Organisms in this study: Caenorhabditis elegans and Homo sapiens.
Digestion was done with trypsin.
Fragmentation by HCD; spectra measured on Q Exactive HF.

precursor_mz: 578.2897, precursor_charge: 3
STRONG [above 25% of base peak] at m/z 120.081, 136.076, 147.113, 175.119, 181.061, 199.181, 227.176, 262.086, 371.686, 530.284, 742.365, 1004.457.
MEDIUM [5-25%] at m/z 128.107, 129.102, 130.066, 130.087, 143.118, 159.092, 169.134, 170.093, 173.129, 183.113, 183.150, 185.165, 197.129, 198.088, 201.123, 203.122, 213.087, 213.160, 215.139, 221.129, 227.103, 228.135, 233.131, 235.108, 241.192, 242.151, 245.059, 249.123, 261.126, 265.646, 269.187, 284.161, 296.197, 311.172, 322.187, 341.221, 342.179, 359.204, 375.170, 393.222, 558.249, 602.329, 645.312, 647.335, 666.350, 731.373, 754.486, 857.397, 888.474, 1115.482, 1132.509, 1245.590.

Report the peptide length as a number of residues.
Residues: 14.

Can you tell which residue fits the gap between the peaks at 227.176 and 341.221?
The peaks are 114.045 apart, matching asparagine (N) with residue mass 114.043.

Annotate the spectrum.
| m/z | ion |
|---|---|
| 175.12 | y1 |
| 322.19 | y2 |
| 393.22 | y3 |
| 530.28 | y4 |
| 265.65 | y4++ |
| 645.31 | y5 |
| 742.37 | y6 |
| 371.69 | y6++ |
| 857.40 | y7 |
| 1004.46 | y8 |
| 1132.51 | y9 |
| 227.18 | b2 |
| 341.22 | b3 |
| 1115.48 | y9-NH3 |
| 558.25 | y9-NH3++ |
| 199.18 | a2 |
| 213.09 | DP internal |
| 228.14 | IN internal |
| 233.13 | M(ox)L-CO internal |
| 242.15 | LQ internal |
| 261.13 | M(ox)L internal |
| 262.09 | NM(ox) internal |
| 375.17 | INM(ox) internal |
| 120.08 | imm F |

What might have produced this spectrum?
LINM(ox)LQFDPDHAFR
ID confidence: 99%
Alternative assignments: n/a

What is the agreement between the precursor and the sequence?
That is an error of +4.0 ppm, since the calculated m/z is 578.2874.